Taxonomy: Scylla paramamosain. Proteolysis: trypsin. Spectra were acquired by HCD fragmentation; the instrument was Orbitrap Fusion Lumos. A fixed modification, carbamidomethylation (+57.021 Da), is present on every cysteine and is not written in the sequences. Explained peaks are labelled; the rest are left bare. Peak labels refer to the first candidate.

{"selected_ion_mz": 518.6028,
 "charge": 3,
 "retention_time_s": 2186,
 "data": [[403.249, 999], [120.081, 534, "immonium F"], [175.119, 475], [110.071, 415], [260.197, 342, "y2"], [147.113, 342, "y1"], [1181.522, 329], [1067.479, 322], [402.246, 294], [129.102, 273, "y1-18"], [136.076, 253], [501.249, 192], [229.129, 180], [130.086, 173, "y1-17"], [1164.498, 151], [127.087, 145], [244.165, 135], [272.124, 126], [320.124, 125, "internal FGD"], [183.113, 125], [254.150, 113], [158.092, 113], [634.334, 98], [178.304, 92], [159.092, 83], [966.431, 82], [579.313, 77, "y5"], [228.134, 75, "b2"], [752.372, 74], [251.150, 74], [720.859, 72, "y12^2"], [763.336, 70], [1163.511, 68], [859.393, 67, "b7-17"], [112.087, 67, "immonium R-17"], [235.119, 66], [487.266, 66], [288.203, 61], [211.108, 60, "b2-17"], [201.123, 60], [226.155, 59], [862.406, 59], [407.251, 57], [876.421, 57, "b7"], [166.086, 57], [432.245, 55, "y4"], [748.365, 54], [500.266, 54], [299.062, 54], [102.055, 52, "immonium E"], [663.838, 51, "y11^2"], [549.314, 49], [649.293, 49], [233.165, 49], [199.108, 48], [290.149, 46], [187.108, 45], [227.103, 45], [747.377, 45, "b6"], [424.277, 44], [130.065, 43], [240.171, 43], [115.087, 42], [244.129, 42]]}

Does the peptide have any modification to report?
No, none to report.

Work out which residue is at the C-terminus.
Lysine, K.

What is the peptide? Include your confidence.
LNTFRDEVFGDIK
Confidence: very strong
Next best: none

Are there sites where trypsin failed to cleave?
Cleavage was missed after R5, for a total of 1.

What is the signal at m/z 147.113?
The annotation at m/z 147.113 is y1, which stands for the last residue (K), charge 1+.

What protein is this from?
Laminin subunit gamma-1 (O3P69_006102, A0AAW0U5X4), residues 277 to 289.